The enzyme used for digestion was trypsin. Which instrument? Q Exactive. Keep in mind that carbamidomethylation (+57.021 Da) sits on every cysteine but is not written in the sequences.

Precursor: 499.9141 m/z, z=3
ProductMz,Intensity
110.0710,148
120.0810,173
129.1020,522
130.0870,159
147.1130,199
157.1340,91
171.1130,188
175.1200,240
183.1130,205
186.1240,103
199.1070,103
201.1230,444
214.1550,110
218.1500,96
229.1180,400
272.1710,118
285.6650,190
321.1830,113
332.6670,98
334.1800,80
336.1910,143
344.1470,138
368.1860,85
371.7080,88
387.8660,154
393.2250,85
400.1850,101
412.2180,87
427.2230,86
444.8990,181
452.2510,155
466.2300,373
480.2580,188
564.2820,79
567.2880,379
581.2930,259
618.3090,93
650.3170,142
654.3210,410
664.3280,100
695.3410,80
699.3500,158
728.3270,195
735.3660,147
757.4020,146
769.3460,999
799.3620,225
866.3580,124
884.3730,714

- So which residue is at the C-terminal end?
  Lysine, symbol K.

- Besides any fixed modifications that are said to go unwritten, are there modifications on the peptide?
  Yes. Modification(s): oxidation on M9.

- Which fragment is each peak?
  147.11 = y1; 218.15 = y2; 183.11 = y3²⁺; 452.25 = y4; 581.29 = y5; 728.33 = y6; 799.36 = y7; 400.19 = y7²⁺; 650.32 = y12²⁺; 466.23 = y13³⁺; 199.11 = b2; 129.10 = y1-H2O; 130.09 = y1-NH3; 201.12 = y2-NH3; 664.33 = y6-CH4SO; 735.37 = y7-CH4SO; 368.19 = y7-CH4SO²⁺; 171.11 = a2; 412.22 = int. PGKE; 120.08 = F immonium

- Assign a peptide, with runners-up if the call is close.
  TPGKESVAM[Oxidation]ESFAK
Assignment confidence: 99%
Alternative assignments: nothing close